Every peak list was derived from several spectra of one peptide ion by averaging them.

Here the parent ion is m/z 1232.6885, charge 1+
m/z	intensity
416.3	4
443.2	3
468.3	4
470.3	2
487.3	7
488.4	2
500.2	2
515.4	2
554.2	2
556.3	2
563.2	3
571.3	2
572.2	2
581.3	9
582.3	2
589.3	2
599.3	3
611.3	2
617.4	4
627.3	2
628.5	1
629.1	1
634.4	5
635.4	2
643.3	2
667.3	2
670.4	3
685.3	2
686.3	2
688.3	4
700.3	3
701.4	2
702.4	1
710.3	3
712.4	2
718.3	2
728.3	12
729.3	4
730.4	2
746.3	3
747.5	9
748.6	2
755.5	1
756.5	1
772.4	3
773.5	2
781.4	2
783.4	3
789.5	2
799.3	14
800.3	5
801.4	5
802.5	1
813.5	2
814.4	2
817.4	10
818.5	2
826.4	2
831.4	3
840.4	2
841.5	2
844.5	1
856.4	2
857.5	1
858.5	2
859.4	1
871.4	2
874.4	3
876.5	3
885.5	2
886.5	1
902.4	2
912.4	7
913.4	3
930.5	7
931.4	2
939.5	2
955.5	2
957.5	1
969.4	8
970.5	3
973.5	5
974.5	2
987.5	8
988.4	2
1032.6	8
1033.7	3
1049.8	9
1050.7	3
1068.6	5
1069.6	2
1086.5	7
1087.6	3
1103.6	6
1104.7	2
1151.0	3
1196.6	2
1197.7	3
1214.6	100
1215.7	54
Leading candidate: EAGVELFAIGVK
Match probability: 99%
Modified residues: none; Intensity explained: 36%; Backbone bonds with an ion: 2 of 11
Peak annotations:
  581.3 b6-H2O
  582.3 b6-H2O isotope
  728.3 b7-H2O
  729.3 b7-H2O isotope
  747.5 y7
  748.6 y7 isotope
  799.3 b8-H2O
  800.3 b8-H2O isotope
  817.4 b8
  818.5 b8 isotope
  1214.6 prec-H2O

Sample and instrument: In terms of species, the sample is from Rattus norvegicus. The spectra were recorded with CID fragmentation. Fragment m/z values are accurate only to about 0.5.